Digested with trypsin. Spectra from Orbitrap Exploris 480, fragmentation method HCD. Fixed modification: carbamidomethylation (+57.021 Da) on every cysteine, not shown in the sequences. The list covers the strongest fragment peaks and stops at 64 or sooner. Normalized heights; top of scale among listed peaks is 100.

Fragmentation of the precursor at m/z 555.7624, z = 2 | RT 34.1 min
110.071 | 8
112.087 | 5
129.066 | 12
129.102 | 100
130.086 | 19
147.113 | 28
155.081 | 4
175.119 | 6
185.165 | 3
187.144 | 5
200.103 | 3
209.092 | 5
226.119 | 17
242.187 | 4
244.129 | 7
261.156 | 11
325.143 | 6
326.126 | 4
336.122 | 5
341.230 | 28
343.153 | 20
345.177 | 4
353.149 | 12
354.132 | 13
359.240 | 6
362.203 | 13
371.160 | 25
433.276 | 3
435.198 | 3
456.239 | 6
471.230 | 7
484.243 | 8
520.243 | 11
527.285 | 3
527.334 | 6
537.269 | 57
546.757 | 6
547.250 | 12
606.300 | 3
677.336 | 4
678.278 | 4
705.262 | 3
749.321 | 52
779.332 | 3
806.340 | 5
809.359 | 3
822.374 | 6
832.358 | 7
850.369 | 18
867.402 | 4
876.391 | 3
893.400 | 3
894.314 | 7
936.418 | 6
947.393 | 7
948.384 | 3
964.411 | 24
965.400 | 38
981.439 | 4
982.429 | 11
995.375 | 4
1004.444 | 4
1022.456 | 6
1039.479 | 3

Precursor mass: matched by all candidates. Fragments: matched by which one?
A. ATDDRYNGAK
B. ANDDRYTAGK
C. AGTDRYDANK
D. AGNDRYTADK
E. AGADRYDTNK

Answer: E

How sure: 99%
Identified fragments: immonium R-NH3 at 112.09, b2+ at 129.07, y1-H2O+ at 129.10, y1-NH3+ at 130.09, y1+ at 147.11, b3+ at 200.10, y2-NH3+ at 244.13, y2+ at 261.16, y3-NH3+ at 345.18, y3+ at 362.20, internal DRY at 435.20, b5+ at 471.23, y9++ at 520.24, prec-H2O++ at 546.76, prec-NH3++ at 547.25, b7+ at 749.32, a8+ at 822.37, b8-H2O+ at 832.36, b8+ at 850.37, a9+ at 936.42, b9-NH3+ at 947.39, b9+ at 964.41, y9-NH3+ at 1022.46, y9+ at 1039.48